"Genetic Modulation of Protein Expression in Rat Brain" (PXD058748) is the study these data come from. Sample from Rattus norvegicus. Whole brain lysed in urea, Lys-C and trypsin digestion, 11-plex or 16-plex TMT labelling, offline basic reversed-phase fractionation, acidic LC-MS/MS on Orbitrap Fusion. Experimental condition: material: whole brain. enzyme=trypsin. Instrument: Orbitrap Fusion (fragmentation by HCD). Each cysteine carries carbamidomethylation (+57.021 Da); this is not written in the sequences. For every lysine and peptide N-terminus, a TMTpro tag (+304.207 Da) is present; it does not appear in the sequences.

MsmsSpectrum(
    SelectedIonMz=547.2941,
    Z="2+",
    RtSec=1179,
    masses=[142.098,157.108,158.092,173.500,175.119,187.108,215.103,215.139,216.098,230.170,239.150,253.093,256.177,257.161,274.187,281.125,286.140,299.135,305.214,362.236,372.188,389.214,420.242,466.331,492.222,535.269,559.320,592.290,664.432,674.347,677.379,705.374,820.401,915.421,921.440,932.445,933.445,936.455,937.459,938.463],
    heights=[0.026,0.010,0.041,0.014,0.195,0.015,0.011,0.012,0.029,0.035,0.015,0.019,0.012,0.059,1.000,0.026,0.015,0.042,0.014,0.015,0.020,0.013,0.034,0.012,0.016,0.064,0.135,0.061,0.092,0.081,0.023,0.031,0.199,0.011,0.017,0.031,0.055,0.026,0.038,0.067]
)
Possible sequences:
1. DDGIDVR (0.50)
2. DDGLDVR (0.50)
Mass alone cannot separate the I and L versions.
Peak labels, assuming the first:
mz,ion
157.108,y1-H2O
158.092,y1-NH3
175.119,y1
187.108,int(DV-CO)
215.103,int(DV)
256.177,y2-H2O
257.161,y2-NH3
274.187,y2
286.140,int(DGI)
305.214,whole tag
372.188,y3-NH3
389.214,y3
420.242,b1
535.269,b2
559.320,y5
592.290,b3
674.347,y6
677.379,a4
705.374,b4
820.401,b5